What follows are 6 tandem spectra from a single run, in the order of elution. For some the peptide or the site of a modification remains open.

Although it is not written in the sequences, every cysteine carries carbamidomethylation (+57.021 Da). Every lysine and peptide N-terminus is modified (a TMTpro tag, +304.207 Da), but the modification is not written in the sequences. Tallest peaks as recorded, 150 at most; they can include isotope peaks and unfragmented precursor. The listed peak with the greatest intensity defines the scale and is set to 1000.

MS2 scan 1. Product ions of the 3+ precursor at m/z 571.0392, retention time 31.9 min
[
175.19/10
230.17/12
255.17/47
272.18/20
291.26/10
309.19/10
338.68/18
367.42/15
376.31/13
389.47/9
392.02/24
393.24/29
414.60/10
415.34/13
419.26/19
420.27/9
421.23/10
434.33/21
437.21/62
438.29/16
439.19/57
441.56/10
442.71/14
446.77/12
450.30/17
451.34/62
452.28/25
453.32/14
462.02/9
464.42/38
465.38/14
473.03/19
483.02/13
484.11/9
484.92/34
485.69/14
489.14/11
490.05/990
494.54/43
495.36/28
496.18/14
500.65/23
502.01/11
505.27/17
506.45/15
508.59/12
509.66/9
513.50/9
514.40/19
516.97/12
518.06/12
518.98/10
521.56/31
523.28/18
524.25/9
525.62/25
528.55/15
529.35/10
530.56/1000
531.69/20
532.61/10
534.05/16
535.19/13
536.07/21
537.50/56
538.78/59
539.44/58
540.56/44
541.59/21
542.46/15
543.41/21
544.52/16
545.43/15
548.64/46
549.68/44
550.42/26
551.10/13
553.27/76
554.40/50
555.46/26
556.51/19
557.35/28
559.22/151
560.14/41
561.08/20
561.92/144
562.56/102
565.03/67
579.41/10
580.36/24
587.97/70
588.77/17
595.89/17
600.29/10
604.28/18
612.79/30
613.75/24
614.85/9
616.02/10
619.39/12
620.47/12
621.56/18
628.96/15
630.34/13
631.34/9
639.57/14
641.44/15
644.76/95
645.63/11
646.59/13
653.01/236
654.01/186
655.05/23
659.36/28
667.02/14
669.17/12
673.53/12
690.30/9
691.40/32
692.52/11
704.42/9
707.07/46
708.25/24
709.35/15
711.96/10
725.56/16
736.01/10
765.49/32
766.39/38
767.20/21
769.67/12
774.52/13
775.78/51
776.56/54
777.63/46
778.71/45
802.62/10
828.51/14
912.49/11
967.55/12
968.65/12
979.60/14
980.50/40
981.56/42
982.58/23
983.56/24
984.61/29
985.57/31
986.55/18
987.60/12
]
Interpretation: not identified

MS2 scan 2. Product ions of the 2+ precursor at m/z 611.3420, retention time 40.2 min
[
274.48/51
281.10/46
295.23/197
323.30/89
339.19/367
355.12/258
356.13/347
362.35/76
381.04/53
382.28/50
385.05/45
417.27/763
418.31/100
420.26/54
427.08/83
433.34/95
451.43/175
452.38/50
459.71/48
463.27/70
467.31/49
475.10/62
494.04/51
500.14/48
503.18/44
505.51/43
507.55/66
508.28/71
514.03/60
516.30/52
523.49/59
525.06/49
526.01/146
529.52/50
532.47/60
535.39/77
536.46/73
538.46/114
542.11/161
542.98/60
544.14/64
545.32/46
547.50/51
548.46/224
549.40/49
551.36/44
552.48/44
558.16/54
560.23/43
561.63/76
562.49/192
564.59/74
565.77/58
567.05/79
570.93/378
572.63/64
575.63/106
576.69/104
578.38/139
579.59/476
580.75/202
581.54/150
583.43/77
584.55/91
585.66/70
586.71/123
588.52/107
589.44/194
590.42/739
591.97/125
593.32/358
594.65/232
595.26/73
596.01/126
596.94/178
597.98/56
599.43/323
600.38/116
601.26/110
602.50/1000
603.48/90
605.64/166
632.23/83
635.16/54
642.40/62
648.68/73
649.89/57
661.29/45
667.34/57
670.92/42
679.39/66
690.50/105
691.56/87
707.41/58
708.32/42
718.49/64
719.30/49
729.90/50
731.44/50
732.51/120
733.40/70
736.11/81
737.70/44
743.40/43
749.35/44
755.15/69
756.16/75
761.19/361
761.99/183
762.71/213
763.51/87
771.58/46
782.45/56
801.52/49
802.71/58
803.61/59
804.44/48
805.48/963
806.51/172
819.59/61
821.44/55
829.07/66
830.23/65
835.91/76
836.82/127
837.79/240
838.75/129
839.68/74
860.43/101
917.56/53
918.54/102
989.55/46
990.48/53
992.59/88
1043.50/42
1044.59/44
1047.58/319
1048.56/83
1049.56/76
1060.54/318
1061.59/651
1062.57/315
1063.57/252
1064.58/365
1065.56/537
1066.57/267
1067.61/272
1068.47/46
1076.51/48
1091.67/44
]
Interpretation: GTVQDLER (moderate)
Assigned peaks: y3 +LER at 417.27, y7 at 860.43, b1 +G at 362.35, b2 +T at 463.27, b3 +V at 562.49, b4 +Q at 690.50, b5 +D at 805.48, b6 +L at 918.54, b7 +E at 1047.58, precursor-H2O^2 at 602.50, y3+i at 418.31, b5+i at 806.51, b7+i at 1048.56

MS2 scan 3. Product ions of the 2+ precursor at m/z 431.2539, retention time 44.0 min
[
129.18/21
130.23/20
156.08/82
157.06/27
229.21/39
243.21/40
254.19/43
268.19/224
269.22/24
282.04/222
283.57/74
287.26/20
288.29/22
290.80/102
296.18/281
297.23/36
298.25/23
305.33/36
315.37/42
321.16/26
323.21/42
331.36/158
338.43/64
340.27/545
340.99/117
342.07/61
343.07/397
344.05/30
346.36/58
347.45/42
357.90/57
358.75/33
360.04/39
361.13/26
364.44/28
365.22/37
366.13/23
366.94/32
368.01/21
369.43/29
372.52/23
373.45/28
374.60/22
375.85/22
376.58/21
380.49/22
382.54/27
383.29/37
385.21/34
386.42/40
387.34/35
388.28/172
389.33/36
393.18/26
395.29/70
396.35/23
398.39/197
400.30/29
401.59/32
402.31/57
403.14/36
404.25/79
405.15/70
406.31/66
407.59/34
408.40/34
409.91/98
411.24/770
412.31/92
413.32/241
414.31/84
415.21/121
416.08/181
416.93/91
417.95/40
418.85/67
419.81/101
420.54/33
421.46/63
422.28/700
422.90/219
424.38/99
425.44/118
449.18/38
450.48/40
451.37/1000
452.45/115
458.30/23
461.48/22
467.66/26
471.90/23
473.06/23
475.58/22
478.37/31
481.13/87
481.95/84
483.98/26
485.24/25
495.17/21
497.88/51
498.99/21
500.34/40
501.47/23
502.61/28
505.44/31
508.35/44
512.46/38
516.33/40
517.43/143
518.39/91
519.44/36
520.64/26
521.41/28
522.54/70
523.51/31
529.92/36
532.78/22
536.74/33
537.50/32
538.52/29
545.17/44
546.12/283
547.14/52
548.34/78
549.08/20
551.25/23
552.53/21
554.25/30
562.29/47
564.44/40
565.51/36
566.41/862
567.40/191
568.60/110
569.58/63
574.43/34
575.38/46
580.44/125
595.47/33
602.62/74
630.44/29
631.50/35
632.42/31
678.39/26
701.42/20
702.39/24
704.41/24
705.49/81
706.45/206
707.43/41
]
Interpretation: no reliable match

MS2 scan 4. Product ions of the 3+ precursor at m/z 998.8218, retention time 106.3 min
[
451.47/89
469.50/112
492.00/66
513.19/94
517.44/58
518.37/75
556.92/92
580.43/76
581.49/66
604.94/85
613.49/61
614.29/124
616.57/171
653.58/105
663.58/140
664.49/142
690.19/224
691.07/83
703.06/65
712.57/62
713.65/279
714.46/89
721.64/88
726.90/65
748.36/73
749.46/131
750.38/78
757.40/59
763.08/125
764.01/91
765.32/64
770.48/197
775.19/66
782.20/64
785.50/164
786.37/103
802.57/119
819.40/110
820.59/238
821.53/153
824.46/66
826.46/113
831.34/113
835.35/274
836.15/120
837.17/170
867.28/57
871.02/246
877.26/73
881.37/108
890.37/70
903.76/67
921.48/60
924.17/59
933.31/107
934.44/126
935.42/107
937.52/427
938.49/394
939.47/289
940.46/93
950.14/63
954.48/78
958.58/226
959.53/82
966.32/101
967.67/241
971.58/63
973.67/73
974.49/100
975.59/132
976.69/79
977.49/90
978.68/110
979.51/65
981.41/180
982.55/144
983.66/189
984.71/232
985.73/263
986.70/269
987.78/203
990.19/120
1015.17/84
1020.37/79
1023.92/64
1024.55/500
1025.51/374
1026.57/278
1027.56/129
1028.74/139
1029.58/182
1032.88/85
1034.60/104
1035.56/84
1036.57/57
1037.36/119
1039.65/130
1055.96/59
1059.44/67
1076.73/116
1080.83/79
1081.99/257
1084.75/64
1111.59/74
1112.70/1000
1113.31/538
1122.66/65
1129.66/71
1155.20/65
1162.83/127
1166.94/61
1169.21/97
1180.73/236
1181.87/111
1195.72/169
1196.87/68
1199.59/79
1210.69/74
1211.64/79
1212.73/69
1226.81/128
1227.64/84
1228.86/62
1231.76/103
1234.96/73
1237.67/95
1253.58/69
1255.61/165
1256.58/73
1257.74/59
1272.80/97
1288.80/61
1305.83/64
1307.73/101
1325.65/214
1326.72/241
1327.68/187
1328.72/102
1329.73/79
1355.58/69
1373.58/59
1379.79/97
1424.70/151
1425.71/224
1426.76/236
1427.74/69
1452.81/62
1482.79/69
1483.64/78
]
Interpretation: unassigned

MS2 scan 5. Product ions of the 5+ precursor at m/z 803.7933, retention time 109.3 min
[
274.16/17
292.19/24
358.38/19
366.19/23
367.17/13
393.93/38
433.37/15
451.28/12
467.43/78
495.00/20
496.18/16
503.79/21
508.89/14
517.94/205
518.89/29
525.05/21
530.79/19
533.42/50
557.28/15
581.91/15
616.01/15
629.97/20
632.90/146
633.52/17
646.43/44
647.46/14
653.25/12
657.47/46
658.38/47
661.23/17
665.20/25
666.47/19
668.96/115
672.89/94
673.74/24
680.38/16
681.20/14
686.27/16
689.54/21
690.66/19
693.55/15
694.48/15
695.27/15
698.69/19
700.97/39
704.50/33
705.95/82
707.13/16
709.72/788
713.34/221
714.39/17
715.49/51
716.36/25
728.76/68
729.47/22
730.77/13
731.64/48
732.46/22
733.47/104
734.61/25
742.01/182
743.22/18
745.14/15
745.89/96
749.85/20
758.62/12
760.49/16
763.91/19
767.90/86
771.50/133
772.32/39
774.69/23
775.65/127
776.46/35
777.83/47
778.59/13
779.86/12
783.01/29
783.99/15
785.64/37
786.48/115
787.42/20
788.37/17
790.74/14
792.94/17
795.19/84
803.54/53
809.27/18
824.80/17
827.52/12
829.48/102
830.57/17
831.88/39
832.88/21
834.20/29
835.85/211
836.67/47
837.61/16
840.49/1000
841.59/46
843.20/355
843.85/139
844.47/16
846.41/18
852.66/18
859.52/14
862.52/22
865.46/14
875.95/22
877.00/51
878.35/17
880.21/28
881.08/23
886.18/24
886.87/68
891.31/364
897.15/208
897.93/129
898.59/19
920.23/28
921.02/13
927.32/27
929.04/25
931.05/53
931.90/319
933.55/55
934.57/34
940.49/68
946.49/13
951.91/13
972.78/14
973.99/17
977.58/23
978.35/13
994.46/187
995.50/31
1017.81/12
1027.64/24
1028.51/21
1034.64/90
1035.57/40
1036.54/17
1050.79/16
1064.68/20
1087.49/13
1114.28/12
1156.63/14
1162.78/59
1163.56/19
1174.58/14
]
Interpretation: no peptide assigned

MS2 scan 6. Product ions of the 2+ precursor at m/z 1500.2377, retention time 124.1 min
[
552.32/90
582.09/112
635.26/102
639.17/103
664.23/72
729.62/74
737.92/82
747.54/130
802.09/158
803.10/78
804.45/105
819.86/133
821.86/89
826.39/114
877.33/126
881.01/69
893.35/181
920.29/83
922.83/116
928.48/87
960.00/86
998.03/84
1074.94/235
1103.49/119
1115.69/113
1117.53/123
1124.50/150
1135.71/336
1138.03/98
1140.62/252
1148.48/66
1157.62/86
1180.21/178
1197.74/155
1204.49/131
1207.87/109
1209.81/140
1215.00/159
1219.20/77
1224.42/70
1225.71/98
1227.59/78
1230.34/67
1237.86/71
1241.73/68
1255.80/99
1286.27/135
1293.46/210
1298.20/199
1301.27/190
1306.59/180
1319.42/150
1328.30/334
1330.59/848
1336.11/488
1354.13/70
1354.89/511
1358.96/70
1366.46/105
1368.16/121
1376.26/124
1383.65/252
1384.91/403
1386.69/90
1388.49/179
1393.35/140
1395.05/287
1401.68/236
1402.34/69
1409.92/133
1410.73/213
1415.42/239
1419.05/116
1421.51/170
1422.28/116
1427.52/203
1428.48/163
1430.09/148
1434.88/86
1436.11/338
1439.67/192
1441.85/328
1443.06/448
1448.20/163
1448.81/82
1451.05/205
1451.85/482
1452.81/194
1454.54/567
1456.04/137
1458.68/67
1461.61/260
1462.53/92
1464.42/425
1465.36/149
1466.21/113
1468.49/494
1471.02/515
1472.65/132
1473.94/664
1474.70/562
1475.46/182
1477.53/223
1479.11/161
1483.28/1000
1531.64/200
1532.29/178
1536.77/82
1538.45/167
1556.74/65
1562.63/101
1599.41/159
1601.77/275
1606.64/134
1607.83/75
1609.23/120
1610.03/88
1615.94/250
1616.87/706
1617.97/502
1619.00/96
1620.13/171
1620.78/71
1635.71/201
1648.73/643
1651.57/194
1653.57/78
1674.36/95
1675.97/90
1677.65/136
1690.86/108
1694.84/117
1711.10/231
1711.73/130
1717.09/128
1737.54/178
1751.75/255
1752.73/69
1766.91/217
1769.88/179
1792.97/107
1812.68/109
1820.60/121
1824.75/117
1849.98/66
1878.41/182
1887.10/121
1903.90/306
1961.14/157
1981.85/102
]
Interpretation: unidentified

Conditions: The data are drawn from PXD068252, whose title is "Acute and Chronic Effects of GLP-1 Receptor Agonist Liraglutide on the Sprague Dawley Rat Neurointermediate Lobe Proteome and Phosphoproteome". Source species: Rattus norvegicus. Sample details: material: neurointermediate lobe of pituitary; strain: Sprague Dawley; fraction: 12. Proteins were digested with trypsin. Instrument and fragmentation method: Orbitrap Fusion Lumos, CID. Fragment masses are of low resolution, good to about 0.5 m/z.